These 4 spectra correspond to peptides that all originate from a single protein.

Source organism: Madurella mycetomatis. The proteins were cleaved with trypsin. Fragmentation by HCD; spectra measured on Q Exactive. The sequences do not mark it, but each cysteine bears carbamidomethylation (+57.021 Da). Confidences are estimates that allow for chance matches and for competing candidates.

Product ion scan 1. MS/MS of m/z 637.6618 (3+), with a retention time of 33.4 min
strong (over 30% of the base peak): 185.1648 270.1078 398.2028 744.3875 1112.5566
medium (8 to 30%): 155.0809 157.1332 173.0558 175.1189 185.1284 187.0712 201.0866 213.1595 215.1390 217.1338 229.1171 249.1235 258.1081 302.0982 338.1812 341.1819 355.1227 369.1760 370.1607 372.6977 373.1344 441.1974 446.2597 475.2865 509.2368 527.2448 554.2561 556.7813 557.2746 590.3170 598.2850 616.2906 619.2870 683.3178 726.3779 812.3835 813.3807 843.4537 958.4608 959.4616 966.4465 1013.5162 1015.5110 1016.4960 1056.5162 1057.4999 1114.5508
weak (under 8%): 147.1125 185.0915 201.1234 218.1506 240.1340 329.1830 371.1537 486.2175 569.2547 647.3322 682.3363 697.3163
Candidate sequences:
1) VLDGEALTPGDVPGDKEAK (prob. 99%)
Peak annotations:
  147.11 y1
  185.16 a2
  201.12 y2-NH3
  213.16 b2
  218.15 y2
  258.11 GEA internal
  270.11 PGD internal
  302.10 DGE internal
  329.18 y3-H2O
  369.18 PGDV internal
  371.15 TPGD internal
  372.70 y7++
  373.13 DGEA internal
  398.20 PGDK internal
  475.29 y4
  527.24 PGDKE internal
  556.78 y11++
  590.32 y5
  598.29 PGDKEA internal
  647.33 y6
  726.38 y7-H2O
  744.39 y7
  843.45 y8
  1015.51 y10
  1112.56 y11

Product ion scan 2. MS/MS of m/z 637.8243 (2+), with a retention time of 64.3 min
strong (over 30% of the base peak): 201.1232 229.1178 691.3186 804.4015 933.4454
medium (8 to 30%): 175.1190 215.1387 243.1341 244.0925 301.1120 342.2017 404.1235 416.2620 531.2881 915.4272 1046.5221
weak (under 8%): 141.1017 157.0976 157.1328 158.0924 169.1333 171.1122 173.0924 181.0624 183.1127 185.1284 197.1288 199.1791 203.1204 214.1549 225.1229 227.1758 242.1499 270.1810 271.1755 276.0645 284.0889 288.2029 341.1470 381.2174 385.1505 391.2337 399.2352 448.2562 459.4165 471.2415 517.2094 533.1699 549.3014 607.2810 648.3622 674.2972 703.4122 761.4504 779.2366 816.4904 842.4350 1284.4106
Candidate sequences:
1) DLLELCDQLR (prob. 99%)
Peak annotations:
  158.09 y1-NH3
  175.12 y1
  199.18 LL-CO internal
  201.12 a2
  214.15 QL-CO internal
  215.14 LE-CO internal
  225.12 LE-H2O internal
  227.18 LL internal
  229.12 b2
  242.15 QL internal
  243.13 LE internal
  244.09 DQ internal
  271.18 y2-NH3
  276.06 CD internal
  288.20 y2
  342.20 b3
  399.24 y3-NH3
  404.12 CDQ internal
  416.26 y3
  471.24 b4
  517.21 LCDQ internal
  531.29 y4
  674.30 y5-NH3
  691.32 y5
  804.40 y6
  915.43 y7-H2O
  933.45 y7
  1046.52 y8

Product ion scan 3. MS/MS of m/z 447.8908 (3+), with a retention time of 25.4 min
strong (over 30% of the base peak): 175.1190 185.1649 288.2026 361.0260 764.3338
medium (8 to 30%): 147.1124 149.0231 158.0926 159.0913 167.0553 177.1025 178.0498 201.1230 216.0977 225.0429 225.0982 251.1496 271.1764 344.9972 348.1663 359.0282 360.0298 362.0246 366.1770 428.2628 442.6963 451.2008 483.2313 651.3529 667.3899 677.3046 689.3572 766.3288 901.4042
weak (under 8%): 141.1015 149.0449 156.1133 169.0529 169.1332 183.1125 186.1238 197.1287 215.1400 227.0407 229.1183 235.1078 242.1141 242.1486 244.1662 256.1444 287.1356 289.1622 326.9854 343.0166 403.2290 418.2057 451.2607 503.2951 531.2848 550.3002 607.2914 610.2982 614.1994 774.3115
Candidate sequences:
1) VIDLHSGGCDLR (prob. 99%)
Peak annotations:
  158.09 y1-NH3
  175.12 y1
  185.16 a2
  271.18 y2-NH3
  288.20 y2
  366.18 DLH internal
  403.23 y3
  451.20 y8++
  677.30 y6
  764.33 y7
  901.40 y8

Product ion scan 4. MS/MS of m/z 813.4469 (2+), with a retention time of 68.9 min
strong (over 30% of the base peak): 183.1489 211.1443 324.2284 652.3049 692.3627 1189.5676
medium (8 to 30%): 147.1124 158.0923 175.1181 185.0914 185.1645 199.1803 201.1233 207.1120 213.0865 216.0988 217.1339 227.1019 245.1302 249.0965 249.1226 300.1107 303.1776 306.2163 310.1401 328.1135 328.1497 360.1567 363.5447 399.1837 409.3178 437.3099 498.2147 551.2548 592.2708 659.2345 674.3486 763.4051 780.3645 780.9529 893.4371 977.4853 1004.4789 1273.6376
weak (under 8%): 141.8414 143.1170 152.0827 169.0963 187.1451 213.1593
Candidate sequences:
1) LPLLPDDVAPETFAK (prob. 90%)
Peak annotations:
  147.11 y1
  169.10 AP internal
  183.15 a2
  185.09 PD-CO internal
  201.12 y2-NH3
  211.14 b2
  213.09 PD internal
  227.10 PE internal
  249.12 TF internal
  306.22 b3-H2O
  310.14 PET-H2O internal
  324.23 b3
  328.11 PDD internal
  328.15 PET internal
  399.18 APET internal
  409.32 a4
  437.31 b4
  674.35 y6-H2O
  692.36 y6
  763.41 y7
  977.49 y9
  1189.57 y11

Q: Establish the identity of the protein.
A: cysteine--tRNA ligase (MMYC01_204972, A0A175VYJ3).

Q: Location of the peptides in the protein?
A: LPLLPDDVAPETFAK (146-160), VLDGEALTPGDVPGDKEAK (169-187), VIDLHSGGCDLR (382-393), DLLELCDQLR (687-696).

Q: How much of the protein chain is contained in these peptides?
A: Coverage: 56 of 821 residues, 7%.